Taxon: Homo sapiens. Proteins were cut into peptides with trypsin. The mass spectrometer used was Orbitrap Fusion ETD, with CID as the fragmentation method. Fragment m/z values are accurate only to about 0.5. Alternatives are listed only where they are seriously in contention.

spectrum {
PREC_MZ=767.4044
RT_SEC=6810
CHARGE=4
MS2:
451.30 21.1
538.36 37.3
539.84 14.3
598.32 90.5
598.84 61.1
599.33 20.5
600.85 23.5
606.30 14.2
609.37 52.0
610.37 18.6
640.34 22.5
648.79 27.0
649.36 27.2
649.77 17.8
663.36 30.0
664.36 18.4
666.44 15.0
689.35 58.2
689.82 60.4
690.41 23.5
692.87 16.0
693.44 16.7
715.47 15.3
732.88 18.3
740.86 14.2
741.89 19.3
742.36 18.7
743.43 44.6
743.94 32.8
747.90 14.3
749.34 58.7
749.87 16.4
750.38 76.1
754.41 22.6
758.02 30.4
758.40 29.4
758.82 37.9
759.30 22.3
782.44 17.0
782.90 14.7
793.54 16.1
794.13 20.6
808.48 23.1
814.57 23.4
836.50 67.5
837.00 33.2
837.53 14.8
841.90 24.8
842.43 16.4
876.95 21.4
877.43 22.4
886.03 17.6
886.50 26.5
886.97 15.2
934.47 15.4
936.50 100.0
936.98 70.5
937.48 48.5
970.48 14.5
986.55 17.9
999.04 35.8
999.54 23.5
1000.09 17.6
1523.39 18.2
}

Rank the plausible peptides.
  [iTRAQ8plex]-MSGDLSSNVTVSVTSSTISSNVASK[iTRAQ8plex] (prob. 0.99)

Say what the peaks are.
451.30	y1
538.36	y2
609.37	y3
610.37	y3 13C
692.87	y11++
732.88	b12-H2O++
741.89	b12++
743.43	y12++
782.44	b13-H2O++
808.48	b5
836.50	y14++
841.90	b14++
936.50	y16++
970.48	b17-H2O++
986.55	y17++

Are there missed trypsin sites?
There are none.

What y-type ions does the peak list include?
y1, y2, y3, y11, y12, y14, y16 and y17.

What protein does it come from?
Keratin, type II cytoskeletal 2 epidermal (KRT2, P35908), residues 491 to 515.